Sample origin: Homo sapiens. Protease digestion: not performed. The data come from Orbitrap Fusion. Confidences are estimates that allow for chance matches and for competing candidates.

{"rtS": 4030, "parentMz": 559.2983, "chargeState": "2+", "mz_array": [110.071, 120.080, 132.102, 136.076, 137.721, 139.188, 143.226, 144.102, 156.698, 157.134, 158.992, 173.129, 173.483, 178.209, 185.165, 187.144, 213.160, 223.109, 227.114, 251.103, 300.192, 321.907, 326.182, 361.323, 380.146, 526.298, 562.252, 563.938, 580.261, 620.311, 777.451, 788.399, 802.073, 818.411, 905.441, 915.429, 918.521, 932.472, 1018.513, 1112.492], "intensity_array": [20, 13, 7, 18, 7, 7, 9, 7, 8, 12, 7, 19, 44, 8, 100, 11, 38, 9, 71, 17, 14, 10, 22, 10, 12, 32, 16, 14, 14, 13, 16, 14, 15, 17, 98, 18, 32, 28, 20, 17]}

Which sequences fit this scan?
  VLSYESLVHA (prob. 99%)

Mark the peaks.
imm(H) at 110.07; imm(Y) at 136.08; a2 at 185.17; b2 at 213.16; internal SY-CO at 223.11; y2 at 227.11; internal SY at 251.10; b3 at 300.19; y3 at 326.18; internal SYE at 380.15; y5 at 526.30; y7 at 818.41; y8 at 905.44; y9 at 1018.51

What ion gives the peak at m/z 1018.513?
m/z 1018.513 represents y9, namely the last 9 residues (LSYESLVHA), charge 1+.

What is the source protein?
Peroxisomal membrane protein PMP34 (SLC25A17, O43808), residues 4 to 13.